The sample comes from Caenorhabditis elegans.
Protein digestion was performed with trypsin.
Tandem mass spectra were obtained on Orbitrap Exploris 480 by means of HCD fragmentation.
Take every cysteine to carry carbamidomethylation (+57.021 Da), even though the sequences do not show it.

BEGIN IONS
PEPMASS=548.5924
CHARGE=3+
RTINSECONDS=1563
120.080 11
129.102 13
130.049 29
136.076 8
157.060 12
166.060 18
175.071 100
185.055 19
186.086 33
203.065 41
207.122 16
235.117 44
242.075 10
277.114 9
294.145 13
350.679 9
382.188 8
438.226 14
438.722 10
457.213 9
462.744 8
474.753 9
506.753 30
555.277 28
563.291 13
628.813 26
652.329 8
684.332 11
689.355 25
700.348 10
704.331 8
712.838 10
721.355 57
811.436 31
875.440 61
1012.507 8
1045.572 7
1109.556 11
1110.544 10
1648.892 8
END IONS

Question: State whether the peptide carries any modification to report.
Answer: Yes, as follows: oxidation on M13.

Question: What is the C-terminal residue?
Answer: That is lysine (K).

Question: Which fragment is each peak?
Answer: immonium F = 120.080, y1-18 = 129.102, immonium Y = 136.076, a2 = 175.071, b2-18 = 185.055, internal GQ = 186.086, b2 = 203.065, internal PH-28 = 207.122, internal PH = 235.117, b3-18 = 242.075, y2 = 294.145, internal FPH = 382.188, y7(2+) = 438.226, y3 = 457.213, y8-64(2+) = 474.753, y8(2+) = 506.753, y9(2+) = 555.277, y10(2+) = 628.813, y11-17(2+) = 684.332, y12-64(2+) = 689.355, y12-17(2+) = 712.838, y12(2+) = 721.355, y7 = 875.440, y8 = 1012.507, y9 = 1109.556

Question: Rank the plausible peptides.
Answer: {"DSGQFPHPLAHYM(ox)K": "almost certain"}

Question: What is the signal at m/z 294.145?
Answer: The peak at m/z 294.145 is the ion y2, which here means the last 2 residues (MK), charge 1+.

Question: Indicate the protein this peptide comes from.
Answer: FACT complex subunit spt-16 (spt-16, Q9N5R9), residues 582 to 595.

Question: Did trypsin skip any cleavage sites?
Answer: None were missed.

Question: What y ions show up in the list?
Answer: y2, y3, y7, y8, y9, y10 and y12.